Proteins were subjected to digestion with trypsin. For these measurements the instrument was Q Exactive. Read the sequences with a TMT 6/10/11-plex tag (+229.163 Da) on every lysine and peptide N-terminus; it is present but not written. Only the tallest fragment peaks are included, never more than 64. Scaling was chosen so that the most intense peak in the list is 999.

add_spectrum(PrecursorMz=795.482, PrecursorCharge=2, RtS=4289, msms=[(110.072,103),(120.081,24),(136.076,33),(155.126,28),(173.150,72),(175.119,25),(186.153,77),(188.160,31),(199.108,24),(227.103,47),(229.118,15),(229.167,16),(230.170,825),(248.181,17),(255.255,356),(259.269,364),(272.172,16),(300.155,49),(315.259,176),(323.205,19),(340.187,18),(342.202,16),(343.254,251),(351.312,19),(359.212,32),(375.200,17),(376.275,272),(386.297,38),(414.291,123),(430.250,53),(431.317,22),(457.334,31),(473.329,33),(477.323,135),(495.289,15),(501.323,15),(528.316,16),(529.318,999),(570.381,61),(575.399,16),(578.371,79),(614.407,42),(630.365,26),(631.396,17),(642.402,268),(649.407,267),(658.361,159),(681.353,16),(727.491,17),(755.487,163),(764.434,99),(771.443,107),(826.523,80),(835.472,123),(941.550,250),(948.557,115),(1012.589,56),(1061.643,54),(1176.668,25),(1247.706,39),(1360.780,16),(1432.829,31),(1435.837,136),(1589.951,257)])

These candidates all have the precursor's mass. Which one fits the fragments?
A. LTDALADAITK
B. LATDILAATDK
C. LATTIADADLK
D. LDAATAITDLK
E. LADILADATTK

E
Matched b and y ions by option: 5 for A, 6 for B, 5 for C, 5 for D and 18 for E.

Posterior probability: 0.99
Fragment matches:
y1: 376.275
y2: 477.323
y3: 578.371
y4: 649.407
y5: 764.434
y6: 835.472
y7: 948.557
y8: 1061.643
y9: 1176.668
y10: 1247.706
b1: 343.254
b2: 414.291
b3: 529.318
b4: 642.402
b5: 755.487
b6: 826.523
b7: 941.550
b8: 1012.589
y4-H2O: 631.396
a1: 315.259
a2: 386.297
a3: 501.323
a4: 614.407
a5: 727.491
prec: 1589.951
int. DI: 229.118
int. ADI: 300.155
int. DIL: 342.202
whole tag: 230.170